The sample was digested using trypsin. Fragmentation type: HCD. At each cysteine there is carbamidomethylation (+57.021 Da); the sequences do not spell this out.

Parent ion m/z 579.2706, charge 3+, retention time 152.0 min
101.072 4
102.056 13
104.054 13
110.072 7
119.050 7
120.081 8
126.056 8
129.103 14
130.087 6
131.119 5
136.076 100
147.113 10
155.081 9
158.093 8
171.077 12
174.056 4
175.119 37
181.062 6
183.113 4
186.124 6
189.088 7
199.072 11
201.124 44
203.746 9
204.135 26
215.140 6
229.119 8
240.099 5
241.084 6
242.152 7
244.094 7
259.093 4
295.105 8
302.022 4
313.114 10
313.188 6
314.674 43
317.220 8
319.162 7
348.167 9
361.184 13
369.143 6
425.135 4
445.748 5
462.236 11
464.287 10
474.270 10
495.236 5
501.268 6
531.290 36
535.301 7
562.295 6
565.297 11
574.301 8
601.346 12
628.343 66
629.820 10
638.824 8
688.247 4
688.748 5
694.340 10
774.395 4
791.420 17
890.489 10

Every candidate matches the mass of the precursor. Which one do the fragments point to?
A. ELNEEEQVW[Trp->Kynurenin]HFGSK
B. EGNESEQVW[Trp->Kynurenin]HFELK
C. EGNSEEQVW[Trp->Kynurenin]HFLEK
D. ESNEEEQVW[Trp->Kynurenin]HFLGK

Choose D, ESNEEEQVW[Trp->Kynurenin]HFLGK. b and y ions that find a matching peak: 1 for A, 1 for B, 1 for C and 10 for D.

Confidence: 90%
Identified fragments:
  147.11 y1
  204.14 y2
  317.22 y3
  464.29 y4
  601.35 y5
  791.42 y6
  890.49 y7
  445.75 y7 2+
  574.30 y9 2+
  638.82 y10 2+
  129.10 y1-H2O
  130.09 y1-NH3
  186.12 y2-H2O
  774.40 y6-NH3
  501.27 y8-NH3 2+
  565.30 y9-H2O 2+
  629.82 y10-H2O 2+
  694.34 y11-H2O 2+
  199.07 b2-H2O
  313.11 b3-H2O
  102.06 a1
  189.09 a2
  101.07 immonium Q
  110.07 immonium H
  120.08 immonium F